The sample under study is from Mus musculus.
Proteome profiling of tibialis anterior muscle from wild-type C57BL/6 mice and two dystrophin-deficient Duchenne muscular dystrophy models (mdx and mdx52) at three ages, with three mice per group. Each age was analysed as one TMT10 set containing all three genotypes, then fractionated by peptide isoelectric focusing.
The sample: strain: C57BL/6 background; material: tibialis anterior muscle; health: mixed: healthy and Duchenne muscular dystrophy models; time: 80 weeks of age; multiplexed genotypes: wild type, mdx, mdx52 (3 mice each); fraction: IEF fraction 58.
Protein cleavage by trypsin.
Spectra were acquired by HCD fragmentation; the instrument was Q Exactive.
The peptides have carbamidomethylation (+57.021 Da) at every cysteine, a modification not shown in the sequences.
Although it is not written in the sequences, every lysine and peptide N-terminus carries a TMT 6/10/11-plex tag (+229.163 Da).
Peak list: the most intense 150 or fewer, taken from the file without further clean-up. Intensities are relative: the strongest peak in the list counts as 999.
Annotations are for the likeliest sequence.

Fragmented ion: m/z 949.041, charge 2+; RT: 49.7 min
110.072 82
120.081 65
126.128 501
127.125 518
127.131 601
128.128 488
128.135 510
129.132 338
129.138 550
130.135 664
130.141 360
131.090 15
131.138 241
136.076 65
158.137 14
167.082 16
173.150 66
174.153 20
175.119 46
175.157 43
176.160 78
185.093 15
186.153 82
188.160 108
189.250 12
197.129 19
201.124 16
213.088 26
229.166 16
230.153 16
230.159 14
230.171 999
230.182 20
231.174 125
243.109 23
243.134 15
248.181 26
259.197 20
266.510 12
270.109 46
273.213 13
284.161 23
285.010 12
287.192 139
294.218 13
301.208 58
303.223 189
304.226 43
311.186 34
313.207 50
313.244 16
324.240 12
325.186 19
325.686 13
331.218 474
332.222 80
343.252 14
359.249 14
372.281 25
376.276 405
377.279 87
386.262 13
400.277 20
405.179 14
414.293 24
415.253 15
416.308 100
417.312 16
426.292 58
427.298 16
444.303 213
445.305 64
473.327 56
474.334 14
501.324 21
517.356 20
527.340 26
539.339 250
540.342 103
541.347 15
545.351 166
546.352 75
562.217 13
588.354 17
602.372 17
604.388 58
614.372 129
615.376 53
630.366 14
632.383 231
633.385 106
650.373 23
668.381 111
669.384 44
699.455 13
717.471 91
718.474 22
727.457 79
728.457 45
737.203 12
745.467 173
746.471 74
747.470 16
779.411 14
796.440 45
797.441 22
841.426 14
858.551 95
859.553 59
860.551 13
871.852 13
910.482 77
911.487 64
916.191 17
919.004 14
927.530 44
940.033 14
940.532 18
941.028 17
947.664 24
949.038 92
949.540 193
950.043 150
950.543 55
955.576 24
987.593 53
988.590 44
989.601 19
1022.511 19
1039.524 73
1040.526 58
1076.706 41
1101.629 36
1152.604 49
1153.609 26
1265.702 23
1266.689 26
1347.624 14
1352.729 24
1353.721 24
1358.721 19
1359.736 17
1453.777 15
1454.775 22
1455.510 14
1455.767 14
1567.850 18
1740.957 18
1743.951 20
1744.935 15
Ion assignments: 376.276: y1 +K, 539.339: y2 +Y, 668.381: y3 +E, 796.440: y4 +Q, 910.482: y5 +N, 1039.524: y6 +E, 1152.604: y7 +I, 1265.702: y8 +L, 1352.729: y9 +S, 1453.777: y10 +T, 331.218: b1 +T, 444.303: b2 +I, 545.351: b3 +T, 632.383: b4 +S, 745.467: b5 +L, 858.551: b6 +I, 987.593: b7 +E, 1101.629: b8 +N, 359.249: y1-NH3, 650.373: y3-H2O, 779.411: y4-NH3, 426.292: b2-H2O, 527.340: b3-H2O, 614.372: b4-H2O, 727.457: b5-H2O, 303.223: a1, 416.308: a2, 517.356: a3, 604.388: a4, 717.471: a5, 940.033: parent-H2O++, 940.532: parent-NH3++, 949.038: parent++, 201.124: internal SL, 243.109: internal NQ, 243.134: internal IE, 415.253: internal ITSL, 136.076: immonium Y, 230.171: whole tag, 126.128: reporter, 127.125: reporter, 127.131: reporter, 128.128: reporter, 128.135: reporter, 129.132: reporter, 129.138: reporter, 130.135: reporter, 130.141: reporter, 131.138: reporter, 231.174: whole tag isotope, 304.226: a1 isotope, 332.222: b1 isotope, 377.279: y1 isotope, 417.312: a2 isotope, 427.298: b2-H2O isotope, 445.305: b2 isotope, 540.342: y2 isotope, 541.347: y2 2nd isotope, 546.352: b3 isotope, 615.376: b4-H2O isotope, 633.385: b4 isotope, 669.384: y3 isotope, 718.474: a5 isotope, 728.457: b5-H2O isotope, 746.471: b5 isotope, 747.470: b5 2nd isotope, 797.441: y4 isotope, 859.553: b6 isotope, 860.551: b6 2nd isotope, 911.487: y5 isotope, 941.028: parent-NH3++ isotope, 949.540: parent++ isotope, 950.043: parent++ 2nd isotope, 950.543: parent++ 3rd isotope, 988.590: b7 isotope, 989.601: b7 2nd isotope, 1040.526: y6 isotope, 1153.609: y7 isotope, 1353.721: y9 isotope, 1454.775: y10 isotope, 1455.767: y10 2nd isotope
Top hit: TITSLIENQEYK, secure, 99%
Modified residues: only the fixed ones
Calculated monoisotopic mass: 1896.0610 Da
Termini: one end was not made by the enzyme
Order not fixed by the main ion series: none